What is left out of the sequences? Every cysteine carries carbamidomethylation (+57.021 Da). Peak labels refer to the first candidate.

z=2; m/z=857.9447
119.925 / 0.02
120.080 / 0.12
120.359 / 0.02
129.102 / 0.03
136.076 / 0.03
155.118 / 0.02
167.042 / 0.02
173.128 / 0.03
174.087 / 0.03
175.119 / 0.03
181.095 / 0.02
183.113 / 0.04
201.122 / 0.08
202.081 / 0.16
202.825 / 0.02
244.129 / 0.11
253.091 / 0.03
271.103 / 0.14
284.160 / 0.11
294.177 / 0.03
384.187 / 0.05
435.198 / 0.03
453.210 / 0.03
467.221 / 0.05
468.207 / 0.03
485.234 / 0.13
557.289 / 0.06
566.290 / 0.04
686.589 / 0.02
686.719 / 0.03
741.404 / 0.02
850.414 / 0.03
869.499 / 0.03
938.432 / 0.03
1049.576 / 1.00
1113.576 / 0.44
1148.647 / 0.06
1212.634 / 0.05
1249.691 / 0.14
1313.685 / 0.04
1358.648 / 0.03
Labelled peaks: y_1 +R = 175.119, y_7 = 869.499, y_9 +PM(+15.99) = 1113.576, y_9^2 = 557.289, y_10 +V = 1212.634, y_11 +T = 1313.685, b_2 +NS = 202.081, y_9-CH4SO = 1049.576, y_10-CH4SO = 1148.647, y_11-CH4SO = 1249.691, b_3-H2O = 271.103, b_4-H2O = 384.187, b_5-H2O = 485.234, a_2 = 174.087, imm(F) = 120.080
First choice: NSSLTVPM(+15.99)FLSLFSR
Estimated confidence: fairly high
Chemical formula: C77H123N19O23S
Error: -0.7 ppm
Matched intensity: 72%
Protein match: Myb-binding protein 1A (Mybbp1a, Q7TPV4)
Species: Mus musculus
Measured neutral mass: 1713.875 Da
Order not shown by the fragments: N1-S2, S3-L4, P7-M8, F9-S14

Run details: The biological source of the sample is Mus musculus. Conditions of this sample: strain: Pkd1 flox/flox; Pax8rtTA; TetOCre; material: primary kidney cell culture; extract: anti-Anks3 immunoprecipitate, 75 kDa gel band. Digestion protease: trypsin. Acquisition instrument: Q Exactive Plus.